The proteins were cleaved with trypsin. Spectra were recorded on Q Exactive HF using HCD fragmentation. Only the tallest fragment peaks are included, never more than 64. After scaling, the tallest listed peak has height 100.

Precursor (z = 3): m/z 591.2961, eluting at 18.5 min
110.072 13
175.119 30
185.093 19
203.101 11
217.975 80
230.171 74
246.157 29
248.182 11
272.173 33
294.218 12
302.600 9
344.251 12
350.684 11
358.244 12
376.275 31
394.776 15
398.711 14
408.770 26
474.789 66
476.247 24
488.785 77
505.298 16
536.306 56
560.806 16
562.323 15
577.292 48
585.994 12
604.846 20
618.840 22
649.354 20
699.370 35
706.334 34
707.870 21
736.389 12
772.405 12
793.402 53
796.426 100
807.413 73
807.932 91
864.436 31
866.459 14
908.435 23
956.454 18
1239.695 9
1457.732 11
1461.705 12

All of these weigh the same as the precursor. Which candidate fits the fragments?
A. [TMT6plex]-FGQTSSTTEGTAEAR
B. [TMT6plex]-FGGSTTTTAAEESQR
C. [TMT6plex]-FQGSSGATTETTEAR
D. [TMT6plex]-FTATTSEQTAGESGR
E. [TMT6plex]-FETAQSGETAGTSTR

The answer is [TMT6plex]-FQGSSGATTETTEAR, option C.

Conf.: 99%
Matched peaks:
cleaved tag: 230.17
b6: 793.40
y5: 577.29
y6: 706.33
b7: 864.44
y1: 175.12
y2: 246.16
y4: 476.25
y8: 908.44
b4: 649.35
b2: 505.30
b3: 562.32
b5: 736.39